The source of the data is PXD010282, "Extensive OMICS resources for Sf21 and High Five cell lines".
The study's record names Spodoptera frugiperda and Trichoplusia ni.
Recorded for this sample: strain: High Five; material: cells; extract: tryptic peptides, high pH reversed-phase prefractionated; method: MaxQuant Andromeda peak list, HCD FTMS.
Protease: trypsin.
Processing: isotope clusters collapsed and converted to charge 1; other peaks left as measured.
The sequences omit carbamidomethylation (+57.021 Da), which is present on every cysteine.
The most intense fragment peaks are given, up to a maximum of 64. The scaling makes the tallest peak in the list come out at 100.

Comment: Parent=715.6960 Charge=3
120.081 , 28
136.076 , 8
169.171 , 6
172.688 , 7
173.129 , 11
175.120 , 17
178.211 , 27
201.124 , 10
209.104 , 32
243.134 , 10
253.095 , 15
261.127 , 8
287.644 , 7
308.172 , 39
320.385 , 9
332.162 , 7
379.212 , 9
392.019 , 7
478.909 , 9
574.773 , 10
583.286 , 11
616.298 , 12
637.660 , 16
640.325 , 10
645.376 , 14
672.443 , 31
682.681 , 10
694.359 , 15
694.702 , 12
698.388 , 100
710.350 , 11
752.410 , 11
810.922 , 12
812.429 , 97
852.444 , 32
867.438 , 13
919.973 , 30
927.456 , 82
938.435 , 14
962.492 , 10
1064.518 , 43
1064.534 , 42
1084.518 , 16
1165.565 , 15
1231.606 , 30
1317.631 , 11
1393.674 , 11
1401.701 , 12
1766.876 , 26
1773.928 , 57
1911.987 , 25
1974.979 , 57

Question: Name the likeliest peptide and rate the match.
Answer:
#1 VAHAM[+15.9949]LLDLTHDNPSPLER (99%)

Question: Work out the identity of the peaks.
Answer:
mz,ion
175.120,y1 +R
698.388,y6
812.429,y7 +N
927.456,y8 +D
1064.518,y9 +H
1165.565,y10 +T
583.286,y10 2+
1393.674,y12 +DL
1766.876,y15 +M[+15.9949]LL
1974.979,y17 +HA
682.681,y18 3+ +A
308.172,b3 +VAH
379.212,b4 +A
752.410,b7 +M[+15.9949]LL
867.438,b8 +D
574.773,y10-NH3 2+
1773.928,y16-CH4SO
209.104,int(AH)
243.134,int(LE)
253.095,int(HD)
261.127,int(M[+15.9949]L)
332.162,int(AM[+15.9949]L)